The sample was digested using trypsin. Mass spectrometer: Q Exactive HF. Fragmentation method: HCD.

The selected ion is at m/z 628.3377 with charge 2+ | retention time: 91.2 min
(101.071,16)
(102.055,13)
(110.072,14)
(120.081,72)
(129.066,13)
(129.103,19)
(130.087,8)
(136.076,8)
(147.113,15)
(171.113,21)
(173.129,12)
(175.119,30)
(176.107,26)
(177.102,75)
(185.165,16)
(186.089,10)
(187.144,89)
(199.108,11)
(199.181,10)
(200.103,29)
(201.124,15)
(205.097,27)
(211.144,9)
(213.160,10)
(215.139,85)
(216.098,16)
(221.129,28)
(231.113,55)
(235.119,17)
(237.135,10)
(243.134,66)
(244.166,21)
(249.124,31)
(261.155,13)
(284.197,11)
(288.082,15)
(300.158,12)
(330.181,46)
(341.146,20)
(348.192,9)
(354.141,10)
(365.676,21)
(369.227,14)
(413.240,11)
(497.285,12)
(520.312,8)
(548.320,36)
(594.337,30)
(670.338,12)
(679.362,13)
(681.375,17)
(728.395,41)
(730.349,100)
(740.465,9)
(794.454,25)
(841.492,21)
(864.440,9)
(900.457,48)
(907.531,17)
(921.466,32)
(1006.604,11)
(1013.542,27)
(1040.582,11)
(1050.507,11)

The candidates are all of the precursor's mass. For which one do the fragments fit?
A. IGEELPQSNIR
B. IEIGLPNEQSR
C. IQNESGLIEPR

Option B. Count the b and y ions that match: 3 for A, 7 for B and 1 for C.

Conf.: 0.99
Peaks accounted for: 175.119 = y1, 730.349 = y6, 365.676 = y6++, 900.457 = y8, 1013.542 = y9, 243.134 = b2, 413.240 = b4, 215.139 = a2, 284.197 = int. IGL, 300.158 = int. EIG, 341.146 = int. PNE, 101.071 = immonium Q, 102.055 = immonium E